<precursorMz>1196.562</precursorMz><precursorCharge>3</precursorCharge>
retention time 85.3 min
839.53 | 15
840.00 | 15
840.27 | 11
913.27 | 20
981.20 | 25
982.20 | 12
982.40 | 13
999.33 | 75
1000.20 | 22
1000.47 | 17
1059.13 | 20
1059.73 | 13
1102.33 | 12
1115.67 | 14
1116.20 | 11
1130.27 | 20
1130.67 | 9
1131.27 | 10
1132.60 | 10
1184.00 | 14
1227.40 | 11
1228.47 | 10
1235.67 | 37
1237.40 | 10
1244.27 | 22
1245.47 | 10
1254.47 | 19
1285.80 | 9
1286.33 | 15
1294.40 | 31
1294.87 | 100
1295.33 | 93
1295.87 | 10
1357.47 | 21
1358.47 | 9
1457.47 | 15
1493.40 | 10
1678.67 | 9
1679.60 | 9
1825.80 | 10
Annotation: y8 at 999.33 | y9 at 1130.27 | y10 at 1244.27 | y11 at 1357.47 | b8 at 1237.40 | b10 at 1493.40 | b12 at 1678.67 | b12(2+) at 840.00 | b13 at 1825.80 | b13(2+) at 913.27 | b15(2+) at 1059.73 | b16(2+) at 1115.67 | b19(2+) at 1294.87 | b22(2+) at 1457.47 | y8-18 at 981.20 | y10-17 at 1227.40 | y8-18 13C at 982.20 | y8 13C at 1000.20 | y10-17 13C at 1228.47 | y10 13C at 1245.47 | y11 13C at 1358.47 | b12 13C at 1679.60
Top hit: ADNNFNK[TMTpro]EQQNAFYEILNMPNLNEEQR (90%)
Calculated monoisotopic mass: 3586.7071 Da
Species: Staphylococcus aureus
Precursor neutral mass: 3586.664 Da

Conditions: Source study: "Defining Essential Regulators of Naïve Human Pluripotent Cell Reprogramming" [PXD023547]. Sample from Homo sapiens. Experimental condition: material: pluripotent stem cell chromatin; extract: anti-PCGF3+5 chromatin immunoprecipitation (RIME). Digest: trypsin. Spectra were recorded on Orbitrap Fusion Lumos using CID fragmentation. Expect fragment mass errors of up to 0.5 m/z.